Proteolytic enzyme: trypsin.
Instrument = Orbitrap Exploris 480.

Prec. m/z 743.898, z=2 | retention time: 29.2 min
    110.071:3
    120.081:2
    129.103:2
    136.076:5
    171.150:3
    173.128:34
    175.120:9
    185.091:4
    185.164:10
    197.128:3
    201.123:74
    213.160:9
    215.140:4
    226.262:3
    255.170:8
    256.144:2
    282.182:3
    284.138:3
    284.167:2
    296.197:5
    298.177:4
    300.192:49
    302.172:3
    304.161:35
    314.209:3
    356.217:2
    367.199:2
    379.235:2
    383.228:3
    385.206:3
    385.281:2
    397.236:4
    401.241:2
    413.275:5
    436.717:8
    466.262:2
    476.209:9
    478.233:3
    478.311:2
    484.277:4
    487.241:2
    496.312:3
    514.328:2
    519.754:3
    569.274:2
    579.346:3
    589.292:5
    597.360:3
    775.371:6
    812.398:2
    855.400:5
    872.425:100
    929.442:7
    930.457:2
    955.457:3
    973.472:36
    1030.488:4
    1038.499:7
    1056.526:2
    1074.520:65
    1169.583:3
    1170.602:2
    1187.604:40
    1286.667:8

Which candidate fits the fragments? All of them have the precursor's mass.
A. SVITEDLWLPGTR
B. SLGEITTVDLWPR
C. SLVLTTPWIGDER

Choice C, SLVLTTPWIGDER.

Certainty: 99%
Annotated peaks: 872.425 = y7, 201.123 = b2, 1074.520 = y9, 300.192 = b3, 1187.604 = y10, 973.472 = y8, 304.161 = y2, 173.128 = a2, 185.164 = LV-CO internal, 476.209 = y4, 175.120 = y1, 213.160 = LV internal, 436.717 = y7++, 1286.667 = y11, 775.371 = y6, 296.197 = VLT-H2O internal, 589.292 = y5, 413.275 = b4, 855.400 = y7-NH3, 215.140 = LT internal, 597.360 = b6-H2O, 284.138 = PW internal, 1169.583 = y10-H2O, 496.312 = b5-H2O, 282.182 = b3-H2O, 314.209 = VLT internal, 955.457 = y8-H2O, 478.233 = y8-H2O++, 197.128 = LT-H2O internal, 385.281 = a4, 569.274 = PWIGD internal, 487.241 = y8++, 256.144 = PW-CO internal, 514.328 = b5